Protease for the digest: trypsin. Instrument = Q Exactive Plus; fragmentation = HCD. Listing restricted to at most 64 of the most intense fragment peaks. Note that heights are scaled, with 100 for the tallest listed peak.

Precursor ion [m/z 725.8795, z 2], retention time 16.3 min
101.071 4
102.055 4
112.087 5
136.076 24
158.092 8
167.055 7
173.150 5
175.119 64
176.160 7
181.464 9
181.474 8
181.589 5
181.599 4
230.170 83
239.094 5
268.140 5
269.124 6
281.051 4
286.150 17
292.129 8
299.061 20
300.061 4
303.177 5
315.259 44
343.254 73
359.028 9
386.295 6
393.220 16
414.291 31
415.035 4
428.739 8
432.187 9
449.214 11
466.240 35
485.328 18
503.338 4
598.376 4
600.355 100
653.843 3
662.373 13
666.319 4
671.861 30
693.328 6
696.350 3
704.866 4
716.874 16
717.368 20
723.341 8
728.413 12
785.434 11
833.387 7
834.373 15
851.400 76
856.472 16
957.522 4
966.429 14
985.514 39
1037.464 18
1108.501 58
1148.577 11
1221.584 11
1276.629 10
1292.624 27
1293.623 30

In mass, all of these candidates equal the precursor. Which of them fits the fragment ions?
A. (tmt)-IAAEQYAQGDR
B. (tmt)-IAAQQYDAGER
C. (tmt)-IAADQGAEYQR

(tmt)-IAADQGAEYQR (C).

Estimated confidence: 99%
Interpreted peaks:
mz,ion
175.119,y1
303.177,y2
466.240,y3
666.319,y5
723.341,y6
851.400,y7
966.429,y8
1037.464,y9
1108.501,y10
343.254,b1
414.291,b2
485.328,b3
600.355,b4
728.413,b5
785.434,b6
856.472,b7
985.514,b8
1148.577,b9
1276.629,b10
158.092,y1-NH3
286.150,y2-NH3
449.214,y3-NH3
833.387,y7-H2O
834.373,y7-NH3
315.259,a1
386.295,a2
957.522,a8
716.874,p-H2O^2+
717.368,p-NH3^2+
292.129,internal YQ
101.071,Q immonium
102.055,E immonium
112.087,R-NH3 immonium
136.076,Y immonium
230.170,whole tag